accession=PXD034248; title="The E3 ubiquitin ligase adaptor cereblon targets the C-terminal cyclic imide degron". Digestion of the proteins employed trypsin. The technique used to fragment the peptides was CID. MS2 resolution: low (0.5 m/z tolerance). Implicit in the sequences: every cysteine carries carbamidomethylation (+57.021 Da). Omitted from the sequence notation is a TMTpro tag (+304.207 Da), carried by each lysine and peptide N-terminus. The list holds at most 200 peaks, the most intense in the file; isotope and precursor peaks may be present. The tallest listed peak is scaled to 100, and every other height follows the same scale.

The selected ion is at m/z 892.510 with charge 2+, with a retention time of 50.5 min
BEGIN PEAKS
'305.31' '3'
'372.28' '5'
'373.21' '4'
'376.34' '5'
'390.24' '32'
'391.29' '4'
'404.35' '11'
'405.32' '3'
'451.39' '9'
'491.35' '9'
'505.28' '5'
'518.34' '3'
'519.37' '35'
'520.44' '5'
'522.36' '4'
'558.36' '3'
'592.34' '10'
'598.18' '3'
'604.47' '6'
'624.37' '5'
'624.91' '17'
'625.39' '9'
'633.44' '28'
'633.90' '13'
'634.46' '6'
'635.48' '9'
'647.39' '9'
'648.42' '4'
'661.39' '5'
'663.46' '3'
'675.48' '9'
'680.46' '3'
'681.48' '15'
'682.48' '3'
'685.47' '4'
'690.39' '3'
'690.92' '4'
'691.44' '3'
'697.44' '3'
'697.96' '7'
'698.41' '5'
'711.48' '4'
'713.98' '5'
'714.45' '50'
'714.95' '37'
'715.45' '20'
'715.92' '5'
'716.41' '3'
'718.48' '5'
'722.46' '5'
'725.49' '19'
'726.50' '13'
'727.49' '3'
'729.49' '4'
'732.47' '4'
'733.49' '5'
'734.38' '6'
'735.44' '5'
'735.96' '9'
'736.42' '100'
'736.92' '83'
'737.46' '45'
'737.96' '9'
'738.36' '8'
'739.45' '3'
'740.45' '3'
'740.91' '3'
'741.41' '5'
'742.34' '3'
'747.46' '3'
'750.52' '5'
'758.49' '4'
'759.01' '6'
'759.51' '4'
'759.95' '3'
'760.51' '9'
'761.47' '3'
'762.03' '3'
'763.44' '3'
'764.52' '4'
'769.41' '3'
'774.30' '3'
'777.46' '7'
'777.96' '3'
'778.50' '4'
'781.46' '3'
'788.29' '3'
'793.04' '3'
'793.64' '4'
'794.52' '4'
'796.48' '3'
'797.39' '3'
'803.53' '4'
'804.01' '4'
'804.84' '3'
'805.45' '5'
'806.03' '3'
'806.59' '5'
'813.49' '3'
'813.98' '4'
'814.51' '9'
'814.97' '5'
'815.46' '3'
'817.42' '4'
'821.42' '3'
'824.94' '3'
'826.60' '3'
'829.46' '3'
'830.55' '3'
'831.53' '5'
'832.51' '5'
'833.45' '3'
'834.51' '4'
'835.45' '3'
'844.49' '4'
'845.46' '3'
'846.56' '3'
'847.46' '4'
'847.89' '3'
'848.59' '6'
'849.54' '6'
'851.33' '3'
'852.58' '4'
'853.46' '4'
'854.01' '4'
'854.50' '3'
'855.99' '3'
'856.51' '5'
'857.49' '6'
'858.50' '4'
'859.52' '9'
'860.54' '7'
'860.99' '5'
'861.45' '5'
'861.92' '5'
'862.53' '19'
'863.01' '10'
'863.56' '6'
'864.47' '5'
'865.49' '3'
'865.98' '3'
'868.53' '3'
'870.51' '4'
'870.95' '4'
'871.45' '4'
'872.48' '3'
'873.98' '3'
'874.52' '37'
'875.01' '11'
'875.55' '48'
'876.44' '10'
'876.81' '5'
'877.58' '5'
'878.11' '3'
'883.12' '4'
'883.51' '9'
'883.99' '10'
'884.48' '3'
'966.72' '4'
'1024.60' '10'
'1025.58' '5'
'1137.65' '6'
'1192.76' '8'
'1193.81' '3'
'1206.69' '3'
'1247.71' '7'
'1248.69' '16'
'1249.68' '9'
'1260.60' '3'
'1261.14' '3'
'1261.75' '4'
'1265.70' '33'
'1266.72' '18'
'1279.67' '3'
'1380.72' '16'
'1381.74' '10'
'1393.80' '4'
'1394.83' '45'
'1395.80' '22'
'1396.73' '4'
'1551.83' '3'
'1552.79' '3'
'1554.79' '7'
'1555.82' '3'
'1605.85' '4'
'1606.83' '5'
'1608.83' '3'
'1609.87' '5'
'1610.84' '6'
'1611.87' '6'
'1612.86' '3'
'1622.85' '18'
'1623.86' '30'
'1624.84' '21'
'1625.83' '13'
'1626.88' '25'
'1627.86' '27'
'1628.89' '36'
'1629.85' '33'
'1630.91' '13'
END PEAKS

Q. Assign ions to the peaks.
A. 390.24 y3 +QSR | 505.28 y4 +D | 592.34 y5 +S | 1024.60 y6 +K | 1137.65 y7 +L | 1265.70 y8 +Q | 633.44 y8^2+ | 1380.72 y9 +D | 404.35 b1 +V | 519.37 b2 +D | 647.39 b3 +Q | 760.51 b4 +L | 1192.76 b5 +K | 1394.83 b7 +SD | 1609.87 b9 +QS | 1247.71 y8-18 | 1248.69 y8-17 | 1261.75 b6-18 | 376.34 a1 | 491.35 a2 | 732.47 a4 | 883.51 p-18^2+ | 391.29 y3 13C | 405.32 b1 13C | 520.44 b2 13C | 648.42 b3 13C | 761.47 b4 13C | 1025.58 y6 13C | 1193.81 b5 13C | 1249.68 y8-17 13C | 1266.72 y8 13C | 1381.74 y9 13C | 1395.80 b7 13C | 1610.84 b9 13C

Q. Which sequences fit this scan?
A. VDQLKSDQSR
Confidence: secure, 99%

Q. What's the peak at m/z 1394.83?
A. m/z 1394.83 is b7: the first 7 residues (VDQLKSD), charge 1+.

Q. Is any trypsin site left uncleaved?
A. 1, on the C-terminal side of K5.

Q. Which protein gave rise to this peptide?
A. Keratin, type II cytoskeletal 1 (KRT1, P04264), residues 242 to 251.

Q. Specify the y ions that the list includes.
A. y3, y4, y5, y6, y7, y8 and y9.